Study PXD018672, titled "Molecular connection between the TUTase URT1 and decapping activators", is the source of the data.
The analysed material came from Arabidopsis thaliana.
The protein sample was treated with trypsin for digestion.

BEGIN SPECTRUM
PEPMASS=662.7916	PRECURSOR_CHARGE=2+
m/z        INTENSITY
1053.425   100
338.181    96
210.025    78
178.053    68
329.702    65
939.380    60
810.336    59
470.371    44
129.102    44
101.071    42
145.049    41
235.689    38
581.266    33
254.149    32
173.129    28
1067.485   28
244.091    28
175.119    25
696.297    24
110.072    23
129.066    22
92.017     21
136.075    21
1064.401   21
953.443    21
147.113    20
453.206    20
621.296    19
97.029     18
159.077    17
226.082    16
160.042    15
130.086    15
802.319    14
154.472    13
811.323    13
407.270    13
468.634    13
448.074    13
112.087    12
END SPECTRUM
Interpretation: ASINENDQDYR - 0.99
Mods: none | Molecular formula: C53H81N17O23 | Error: -0.4 ppm | Explained intensity: 42% | Backbone bonds with an ion: 9 of 10
Marked peaks:
1053.425 → y_8
338.181 → y_2
939.380 → y_7
810.336 → y_6
101.071 → imm. Q
581.266 → y_4
254.149 → b_3-H2O
175.119 → y_1
696.297 → y_5
136.075 → imm. Y
453.206 → y_3
159.077 → b_2
112.087 → imm. R-NH3